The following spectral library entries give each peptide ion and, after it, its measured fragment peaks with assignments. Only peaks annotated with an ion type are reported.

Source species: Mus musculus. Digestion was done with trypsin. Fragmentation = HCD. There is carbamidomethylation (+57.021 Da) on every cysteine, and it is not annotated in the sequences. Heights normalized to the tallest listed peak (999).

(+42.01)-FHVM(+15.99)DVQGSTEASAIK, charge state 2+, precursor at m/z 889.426
129.1024 Th / 222 <y1-H2O>
130.0864 Th / 104 <y1-NH3>
147.1131 Th / 301 <y1>
260.1968 Th / 169 <y2>
299.1480 Th / 128 <a2>
309.1344 Th / 529 <b2-H2O>
327.1450 Th / 400 <b2>
331.2340 Th / 92 <y3>
408.2026 Th / 213 <b3-H2O>
418.2655 Th / 114 <y4>
426.2160 Th / 135 <b3>
489.3038 Th / 95 <y5>
555.2393 Th / 123 <b4-H2O>
670.2669 Th / 104 <b5-H2O>
769.3350 Th / 132 <b6-H2O>
794.8859 Th / 342 <y15(2+)>
857.4239 Th / 84 <p-CH4SO(2+)>
863.4467 Th / 232 <y9>
880.4205 Th / 999 <p-H2O(2+)>
897.3962 Th / 128 <b7-H2O>
915.4008 Th / 83 <b7>
974.4788 Th / 88 <y10-NH3>
991.5091 Th / 153 <y10>
1090.5667 Th / 136 <y11>
1205.5977 Th / 174 <y12>
1352.6438 Th / 245 <y13>
1387.7063 Th / 245 <y14-CH4SO>
1451.7035 Th / 251 <y14>
How sure: 0.85